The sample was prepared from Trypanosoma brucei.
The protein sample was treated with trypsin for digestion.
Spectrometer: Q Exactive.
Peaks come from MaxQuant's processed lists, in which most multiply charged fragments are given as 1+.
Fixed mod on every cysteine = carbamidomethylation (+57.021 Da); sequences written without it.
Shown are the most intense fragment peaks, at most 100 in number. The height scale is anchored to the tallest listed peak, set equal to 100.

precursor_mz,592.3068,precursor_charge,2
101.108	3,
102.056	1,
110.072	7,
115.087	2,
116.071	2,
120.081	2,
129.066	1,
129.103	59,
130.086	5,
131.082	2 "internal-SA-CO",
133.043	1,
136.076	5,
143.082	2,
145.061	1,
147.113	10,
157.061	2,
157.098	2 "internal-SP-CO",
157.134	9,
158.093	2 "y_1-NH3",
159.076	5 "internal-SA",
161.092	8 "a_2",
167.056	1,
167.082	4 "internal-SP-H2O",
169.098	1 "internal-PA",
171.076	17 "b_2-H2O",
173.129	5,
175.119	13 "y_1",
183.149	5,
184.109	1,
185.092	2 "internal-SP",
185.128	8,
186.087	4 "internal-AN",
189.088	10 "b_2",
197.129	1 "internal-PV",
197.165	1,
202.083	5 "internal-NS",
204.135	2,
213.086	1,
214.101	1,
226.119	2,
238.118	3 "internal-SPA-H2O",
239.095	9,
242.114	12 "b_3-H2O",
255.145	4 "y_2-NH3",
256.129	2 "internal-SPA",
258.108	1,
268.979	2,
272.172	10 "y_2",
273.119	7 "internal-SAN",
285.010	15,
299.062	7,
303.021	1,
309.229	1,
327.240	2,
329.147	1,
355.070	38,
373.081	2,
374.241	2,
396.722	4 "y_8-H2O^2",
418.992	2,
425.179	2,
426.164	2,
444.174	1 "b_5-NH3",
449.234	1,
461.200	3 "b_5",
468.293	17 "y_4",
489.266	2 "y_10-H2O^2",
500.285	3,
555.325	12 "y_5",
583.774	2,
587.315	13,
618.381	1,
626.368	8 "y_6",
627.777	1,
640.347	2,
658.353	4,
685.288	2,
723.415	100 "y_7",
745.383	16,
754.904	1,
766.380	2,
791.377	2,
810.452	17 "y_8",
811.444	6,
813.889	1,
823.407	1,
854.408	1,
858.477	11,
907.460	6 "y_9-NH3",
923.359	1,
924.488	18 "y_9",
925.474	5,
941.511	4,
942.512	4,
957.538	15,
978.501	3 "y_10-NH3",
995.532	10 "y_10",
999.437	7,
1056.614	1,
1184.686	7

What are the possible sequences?
1) TSANSPASPVPR	almost certain, 99%

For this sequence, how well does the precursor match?
The m/z should be 592.3069 in theory, so the error is -0.2 ppm.